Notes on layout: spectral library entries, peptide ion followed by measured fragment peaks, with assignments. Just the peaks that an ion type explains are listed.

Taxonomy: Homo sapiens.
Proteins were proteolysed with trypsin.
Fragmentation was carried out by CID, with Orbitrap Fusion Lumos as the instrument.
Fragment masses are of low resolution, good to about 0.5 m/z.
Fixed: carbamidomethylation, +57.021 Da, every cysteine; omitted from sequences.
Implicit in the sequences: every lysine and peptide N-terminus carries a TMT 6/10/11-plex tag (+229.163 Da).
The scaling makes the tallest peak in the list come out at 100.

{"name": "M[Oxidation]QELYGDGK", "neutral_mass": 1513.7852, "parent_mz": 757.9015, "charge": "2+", "x": [433.38, 1082.50, 881.51, 768.49, 634.42, 910.46], "y": [100, 71, 16, 14, 10, 9], "ann": ["y2", "b7", "y6", "y5", "b3", "b5"]}
Est. probability: 99%

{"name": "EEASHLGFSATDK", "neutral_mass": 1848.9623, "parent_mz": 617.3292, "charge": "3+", "x": [477.49, 551.08, 594.65, 392.38, 592.38, 611.69, 738.31, 750.40, 954.51, 663.37, 376.25, 783.40, 646.32, 448.70, 491.29, 534.57, 897.47, 664.31, 680.82, 898.49, 377.26, 492.31, 602.77, 628.37, 936.52], "y": [100, 82, 78, 77, 71, 50, 43, 40, 35, 34, 32, 27, 24, 24, 22, 20, 20, 19, 18, 12, 11, 9, 8, 7, 6], "ann": ["b7++", "b8++", "b9++", "b5++", "y3", "parent-H2O+++", "b12++", "y5", "y7", "y4", "y1", "b5", "b4 or y10++", "b6++", "y2", "y8++", "y6", "y4 isotope", "b11++", "y6 isotope", "y1 isotope", "y2 isotope", "y9++", "b4-H2O", "y7-H2O"]}
Est. probability: 99%

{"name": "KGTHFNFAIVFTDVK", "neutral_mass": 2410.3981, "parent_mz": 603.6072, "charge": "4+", "x": [646.77, 679.80, 525.59, 376.30, 492.58, 574.67, 475.36, 590.41, 454.84, 737.86, 681.64, 787.36, 691.42, 861.28, 419.98, 377.28, 476.34, 591.38, 820.43, 692.40, 838.47, 346.26], "y": [100, 67, 49, 32, 27, 24, 20, 15, 12, 11, 11, 11, 10, 9, 6, 6, 6, 6, 5, 5, 4, 2], "ann": ["b13+++", "b14+++", "b10+++ or y7++", "y1", "b9+++", "b11+++", "y2", "y3", "b8+++", "b9++", "b8++", "b10++", "y4", "b11++", "y5++", "y1 isotope", "y2 isotope", "y3 isotope", "y5-H2O", "y4 isotope", "y5", "y4++"]}
Est. probability: 99%

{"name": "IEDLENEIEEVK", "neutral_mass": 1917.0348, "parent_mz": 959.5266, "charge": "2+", "x": [587.31, 788.81, 588.28, 1331.77, 376.24, 733.42, 1575.78, 1072.50, 604.32, 475.33, 829.41, 1089.53, 343.25, 1185.58, 1443.72, 472.30, 734.43, 846.55, 1314.63, 666.38, 700.46, 943.45, 605.35, 1218.63, 315.29, 1446.69, 1542.75, 476.32, 377.27, 975.45, 701.40, 1558.78, 473.29], "y": [100, 70, 43, 39, 34, 29, 26, 25, 25, 24, 23, 23, 22, 19, 19, 19, 18, 18, 17, 16, 15, 12, 11, 10, 10, 10, 10, 9, 9, 8, 8, 8, 7], "ann": ["b3", "y11++", "b3 isotope", "y9", "y1", "y4", "y11", "b7", "y3", "y2", "b5", "y7", "b1", "b8", "b10", "b2", "y4 isotope", "y5", "b9", "y9++", "b4", "b6", "y3 isotope", "y8", "a1", "y10", "b11", "y2 isotope", "y1 isotope", "y6", "b4 isotope", "y11-NH3", "b2 isotope"]}
Est. probability: 99%

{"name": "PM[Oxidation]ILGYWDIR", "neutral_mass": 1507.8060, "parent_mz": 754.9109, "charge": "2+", "x": [1221.59, 288.19, 745.92, 1334.65, 920.35, 700.43, 809.23, 729.46, 735.24, 1222.65], "y": [100, 56, 14, 8, 7, 7, 7, 7, 7, 4], "ann": ["b8", "y2", "parent-H2O++", "b9", "b6", "b4", "y6", "a5", "y5-NH3", "b8 isotope"]}
Est. probability: 99%

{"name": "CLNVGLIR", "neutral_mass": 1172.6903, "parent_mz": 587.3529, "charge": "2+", "x": [886.52, 999.62, 773.35, 578.49, 617.33, 784.51, 716.43, 390.19, 671.43, 557.43, 362.20, 175.10, 271.16, 503.28, 458.27, 858.50, 441.29, 688.36, 475.30, 887.47, 654.39, 971.65, 774.29, 504.36], "y": [100, 65, 61, 55, 44, 41, 26, 25, 18, 15, 13, 12, 12, 11, 10, 8, 8, 6, 6, 6, 6, 5, 4, 4], "ann": ["b6", "b7", "b5", "parent-H2O++", "b3", "y7", "b4", "b1", "y6", "y5", "a1", "y1", "y2-NH3", "b2", "y4", "a6", "y4-NH3", "a4", "a2", "b6 isotope", "y6-NH3", "a7", "b5 isotope", "b2 isotope"]}
Est. probability: 99%